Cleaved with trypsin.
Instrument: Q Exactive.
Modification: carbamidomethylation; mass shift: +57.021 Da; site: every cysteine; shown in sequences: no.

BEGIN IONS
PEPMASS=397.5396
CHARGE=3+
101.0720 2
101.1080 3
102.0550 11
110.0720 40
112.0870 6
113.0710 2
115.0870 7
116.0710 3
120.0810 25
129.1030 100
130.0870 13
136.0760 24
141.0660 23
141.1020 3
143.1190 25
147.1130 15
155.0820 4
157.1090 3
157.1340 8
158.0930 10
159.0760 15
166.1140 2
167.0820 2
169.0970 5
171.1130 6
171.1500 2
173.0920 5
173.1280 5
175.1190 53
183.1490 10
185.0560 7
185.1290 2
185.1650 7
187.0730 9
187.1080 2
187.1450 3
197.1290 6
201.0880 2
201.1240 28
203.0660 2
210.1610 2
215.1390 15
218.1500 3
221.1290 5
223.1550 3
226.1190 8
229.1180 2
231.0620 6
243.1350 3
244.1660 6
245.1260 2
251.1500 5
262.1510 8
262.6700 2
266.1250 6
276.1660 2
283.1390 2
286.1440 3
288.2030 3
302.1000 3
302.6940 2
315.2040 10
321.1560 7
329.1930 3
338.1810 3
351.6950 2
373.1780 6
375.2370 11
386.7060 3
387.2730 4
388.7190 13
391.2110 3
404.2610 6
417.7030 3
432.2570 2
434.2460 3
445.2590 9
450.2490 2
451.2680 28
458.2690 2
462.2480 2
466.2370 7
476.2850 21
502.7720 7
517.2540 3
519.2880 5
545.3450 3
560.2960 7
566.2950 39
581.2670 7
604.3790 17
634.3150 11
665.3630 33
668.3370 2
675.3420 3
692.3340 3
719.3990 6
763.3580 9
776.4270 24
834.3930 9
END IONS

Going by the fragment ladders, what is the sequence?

The 3+ precursor at m/z 397.5396 corresponds to a neutral mass of 1189.597 Da.

Reading the y ions from the C-terminus, with water plus a proton (19.018) as the start:
y1 175.1190: +156.1012 = R
y2 262.1510: +87.0320 = S
y3 375.2370: +113.0860 = L/I
y4 476.2850: +101.0480 = T
y5 604.3790: +128.0940 = K
y6 719.3990: +115.0200 = D
y7 776.4270: +57.0280 = G
Last y -> MH+ (whole peptide): 414.18 = residues not identified by this step

b-ion series, N-terminus onward, starting at 1.007 (a proton):
b(n) 187.0730: +186.0657 = perhaps W, or A + D, or E + G (order unknown)
b(n) 302.1000: +115.0270 = D

b 302.1000 plus y 776.4270 differs from the neutral mass plus two protons by 113.08 = L/I

The steps fix [gap 186.0657]DLGDKTLSR, where a mass stands for residues that they leave open. Any L could be I.

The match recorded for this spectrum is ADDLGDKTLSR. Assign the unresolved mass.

AD accounts for the 186.0657 gap (calc. 186.064).
Calculated mass 1189.594 Da; observed 1189.597 Da.

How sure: confident
Peak identities: y1 (175.1190), y7 (776.4270), y4 (476.2850), y5 (604.3790), a2 (159.0760), y7(2+) (388.7190), y3 (375.2370), y1-NH3 (158.0930), y8(2+) (445.2590), b2 (187.0730), y2 (262.1510), y9(2+) (502.7720), y10(2+) (560.2960), immonium R-NH3 (112.0870), y6 (719.3990), b3 (302.1000), immonium K (101.1080), y1-H2O (157.1090), y2-NH3 (245.1260), y5(2+) (302.6940), y4-H2O (458.2690), y6-NH3(2+) (351.6950)